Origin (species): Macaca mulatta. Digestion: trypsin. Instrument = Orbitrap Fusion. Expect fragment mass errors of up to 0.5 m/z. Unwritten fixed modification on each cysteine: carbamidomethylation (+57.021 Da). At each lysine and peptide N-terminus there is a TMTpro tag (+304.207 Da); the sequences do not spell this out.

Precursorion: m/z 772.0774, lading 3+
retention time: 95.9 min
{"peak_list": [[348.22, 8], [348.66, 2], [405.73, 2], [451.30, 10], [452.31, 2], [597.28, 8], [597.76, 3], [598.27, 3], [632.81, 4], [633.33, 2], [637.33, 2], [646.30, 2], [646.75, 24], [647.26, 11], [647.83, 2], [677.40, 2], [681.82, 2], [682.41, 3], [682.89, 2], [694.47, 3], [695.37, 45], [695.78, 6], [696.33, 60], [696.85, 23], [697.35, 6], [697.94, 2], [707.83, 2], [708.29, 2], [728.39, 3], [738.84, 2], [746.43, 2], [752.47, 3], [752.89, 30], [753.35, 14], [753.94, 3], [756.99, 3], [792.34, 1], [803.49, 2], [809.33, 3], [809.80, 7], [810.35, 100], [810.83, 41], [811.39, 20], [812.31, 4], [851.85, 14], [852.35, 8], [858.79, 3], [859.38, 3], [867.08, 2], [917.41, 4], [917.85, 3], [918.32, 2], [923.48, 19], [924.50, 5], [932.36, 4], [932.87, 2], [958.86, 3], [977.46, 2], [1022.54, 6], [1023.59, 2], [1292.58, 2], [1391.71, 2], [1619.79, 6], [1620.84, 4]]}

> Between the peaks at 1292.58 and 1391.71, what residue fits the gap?
For a gap of 99.13, the match is valine (V), with residue mass 99.07.

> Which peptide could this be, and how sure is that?
  AHFDTWMVVLDPM[Oxidation]K	0.99

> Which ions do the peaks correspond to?
348.22 is a1 or y3^2; 451.30 is y1; 452.31 is y1 iso1; 597.28 is b7^2; 646.75 is b8^2; 677.40 is y3-H2O; 695.37 is y3; 696.33 is b9^2; 752.89 is b10^2; 810.83 is b11^2; 858.79 is b12^2; 923.48 is y5; 924.50 is y5 iso1; 932.36 is b13^2; 1022.54 is y6; 1023.59 is y6 iso1; 1292.58 is b8; 1391.71 is b9; 1619.79 is b11; 1620.84 is b11 iso1

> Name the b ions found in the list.
b7, b8, b9, b10, b11, b12 and b13.

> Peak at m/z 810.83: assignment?
m/z 810.83 is assigned as b11^2, that is, the first 11 residues (AHFDTWMVVLD), charge 2+.

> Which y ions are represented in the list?
y1, y3, y5 and y6.